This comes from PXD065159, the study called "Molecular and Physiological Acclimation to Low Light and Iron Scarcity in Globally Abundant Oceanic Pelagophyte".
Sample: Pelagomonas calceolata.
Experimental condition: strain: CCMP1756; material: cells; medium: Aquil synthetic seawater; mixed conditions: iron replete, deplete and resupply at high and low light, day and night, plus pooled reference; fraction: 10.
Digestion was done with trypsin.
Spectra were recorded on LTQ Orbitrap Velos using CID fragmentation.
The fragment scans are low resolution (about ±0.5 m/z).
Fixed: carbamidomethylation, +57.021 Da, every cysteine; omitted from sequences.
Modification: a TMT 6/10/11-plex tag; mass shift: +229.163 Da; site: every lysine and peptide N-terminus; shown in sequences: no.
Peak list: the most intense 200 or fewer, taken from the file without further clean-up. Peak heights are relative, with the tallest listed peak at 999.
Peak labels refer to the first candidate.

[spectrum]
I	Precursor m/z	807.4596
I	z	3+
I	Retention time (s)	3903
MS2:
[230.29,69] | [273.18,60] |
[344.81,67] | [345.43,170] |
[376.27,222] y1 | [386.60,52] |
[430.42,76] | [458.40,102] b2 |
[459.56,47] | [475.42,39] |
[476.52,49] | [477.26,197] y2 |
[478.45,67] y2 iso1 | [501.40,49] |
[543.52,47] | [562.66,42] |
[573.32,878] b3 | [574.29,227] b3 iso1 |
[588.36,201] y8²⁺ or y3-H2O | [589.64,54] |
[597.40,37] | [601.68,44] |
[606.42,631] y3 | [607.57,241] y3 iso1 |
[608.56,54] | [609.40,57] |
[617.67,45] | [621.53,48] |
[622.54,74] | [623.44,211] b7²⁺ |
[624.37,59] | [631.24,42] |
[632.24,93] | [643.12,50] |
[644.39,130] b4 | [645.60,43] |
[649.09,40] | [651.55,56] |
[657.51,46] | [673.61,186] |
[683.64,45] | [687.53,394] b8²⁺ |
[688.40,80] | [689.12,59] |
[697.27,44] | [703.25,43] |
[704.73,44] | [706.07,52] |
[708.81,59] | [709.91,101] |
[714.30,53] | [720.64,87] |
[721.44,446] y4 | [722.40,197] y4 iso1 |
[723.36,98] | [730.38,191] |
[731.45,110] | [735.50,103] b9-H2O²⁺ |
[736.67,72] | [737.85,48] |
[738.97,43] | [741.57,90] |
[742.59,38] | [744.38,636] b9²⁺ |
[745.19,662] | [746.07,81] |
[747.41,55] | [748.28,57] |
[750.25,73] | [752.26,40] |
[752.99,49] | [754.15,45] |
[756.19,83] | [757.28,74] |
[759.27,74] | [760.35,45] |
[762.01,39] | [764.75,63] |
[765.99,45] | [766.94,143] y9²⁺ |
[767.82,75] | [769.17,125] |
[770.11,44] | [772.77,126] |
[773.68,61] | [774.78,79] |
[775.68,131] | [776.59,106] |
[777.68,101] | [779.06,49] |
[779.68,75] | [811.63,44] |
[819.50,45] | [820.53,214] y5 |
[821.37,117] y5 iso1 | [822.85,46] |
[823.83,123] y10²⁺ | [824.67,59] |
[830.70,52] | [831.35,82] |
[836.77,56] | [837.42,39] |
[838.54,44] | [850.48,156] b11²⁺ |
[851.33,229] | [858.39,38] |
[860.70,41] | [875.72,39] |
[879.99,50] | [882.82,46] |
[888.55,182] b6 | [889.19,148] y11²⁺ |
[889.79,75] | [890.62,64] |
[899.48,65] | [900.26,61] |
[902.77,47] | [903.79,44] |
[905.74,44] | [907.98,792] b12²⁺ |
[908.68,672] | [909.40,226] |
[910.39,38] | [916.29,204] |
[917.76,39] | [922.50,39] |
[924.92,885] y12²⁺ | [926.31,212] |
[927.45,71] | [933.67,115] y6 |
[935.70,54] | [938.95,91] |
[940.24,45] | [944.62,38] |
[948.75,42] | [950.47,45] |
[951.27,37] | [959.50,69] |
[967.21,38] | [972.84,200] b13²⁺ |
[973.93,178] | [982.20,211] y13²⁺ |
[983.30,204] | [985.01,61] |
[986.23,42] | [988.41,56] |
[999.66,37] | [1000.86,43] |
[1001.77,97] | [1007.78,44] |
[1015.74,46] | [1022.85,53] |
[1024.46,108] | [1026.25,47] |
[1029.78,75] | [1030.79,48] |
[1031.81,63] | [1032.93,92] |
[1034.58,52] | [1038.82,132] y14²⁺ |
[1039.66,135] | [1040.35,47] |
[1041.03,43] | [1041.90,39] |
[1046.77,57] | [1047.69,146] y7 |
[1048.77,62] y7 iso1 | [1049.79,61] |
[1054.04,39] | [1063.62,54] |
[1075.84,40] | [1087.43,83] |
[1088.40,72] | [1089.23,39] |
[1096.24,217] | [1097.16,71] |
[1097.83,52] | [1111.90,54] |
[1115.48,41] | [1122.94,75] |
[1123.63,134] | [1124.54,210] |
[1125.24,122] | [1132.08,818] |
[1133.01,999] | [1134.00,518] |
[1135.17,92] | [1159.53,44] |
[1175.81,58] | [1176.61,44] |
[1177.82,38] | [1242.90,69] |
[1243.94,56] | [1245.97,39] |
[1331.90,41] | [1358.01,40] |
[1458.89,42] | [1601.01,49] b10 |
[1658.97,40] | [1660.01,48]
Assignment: DIDAMLKQNLVDETK
Confidence: almost certain
Other candidates: none
Theoretical neutral mass: 2419.3601 Da | Precursor error: -1.3 ppm | Matched intensity: 36% | Backbone bonds with an ion: 14 of 14 | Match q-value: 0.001 | Organism: Pelagomonas calceolata | Observed mass: 2419.357 Da | Order taken from the database: none